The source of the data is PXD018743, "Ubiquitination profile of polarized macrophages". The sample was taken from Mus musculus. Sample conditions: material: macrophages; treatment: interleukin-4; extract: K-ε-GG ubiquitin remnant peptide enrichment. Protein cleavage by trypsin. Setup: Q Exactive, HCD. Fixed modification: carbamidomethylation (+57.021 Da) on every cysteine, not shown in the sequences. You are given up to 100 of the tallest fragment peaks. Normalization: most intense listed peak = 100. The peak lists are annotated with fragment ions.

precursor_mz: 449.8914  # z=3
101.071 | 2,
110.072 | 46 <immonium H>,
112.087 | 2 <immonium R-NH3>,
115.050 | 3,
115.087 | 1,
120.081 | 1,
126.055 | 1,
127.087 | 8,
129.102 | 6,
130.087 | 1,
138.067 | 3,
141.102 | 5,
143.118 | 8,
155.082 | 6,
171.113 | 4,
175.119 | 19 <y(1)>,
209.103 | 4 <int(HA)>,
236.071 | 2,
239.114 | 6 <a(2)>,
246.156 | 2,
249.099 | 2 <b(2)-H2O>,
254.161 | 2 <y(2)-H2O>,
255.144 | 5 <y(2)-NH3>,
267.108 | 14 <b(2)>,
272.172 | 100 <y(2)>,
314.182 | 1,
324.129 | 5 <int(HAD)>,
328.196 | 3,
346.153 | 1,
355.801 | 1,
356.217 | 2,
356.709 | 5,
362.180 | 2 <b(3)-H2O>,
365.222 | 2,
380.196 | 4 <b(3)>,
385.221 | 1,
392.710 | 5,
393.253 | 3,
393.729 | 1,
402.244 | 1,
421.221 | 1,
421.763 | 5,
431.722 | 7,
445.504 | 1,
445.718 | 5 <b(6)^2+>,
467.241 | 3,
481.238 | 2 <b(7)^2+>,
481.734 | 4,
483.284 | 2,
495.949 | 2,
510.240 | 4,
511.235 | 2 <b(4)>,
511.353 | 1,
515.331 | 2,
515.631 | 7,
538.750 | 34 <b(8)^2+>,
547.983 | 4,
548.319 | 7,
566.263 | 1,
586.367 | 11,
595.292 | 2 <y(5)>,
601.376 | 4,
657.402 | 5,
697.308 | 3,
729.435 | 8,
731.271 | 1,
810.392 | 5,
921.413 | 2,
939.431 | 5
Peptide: HELMK(gg)HADPR
Probability: 0.99
PTMs: a diglycine remnant of ubiquitin on K5; Molecular formula: C56H90N20O17S; Precursor error: +0.8 ppm; Share of listed intensity explained: 59%; Cleavages seen: 8 of 9; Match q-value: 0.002; Protein match: Very long chain fatty acid elongase 1 (Elovl1, Q9JLJ5); Position in protein: 9-18; Protein's organism: Mus musculus; Peptide ends: one end was not made by the enzyme; Order not fixed by the main ion series: H1-E2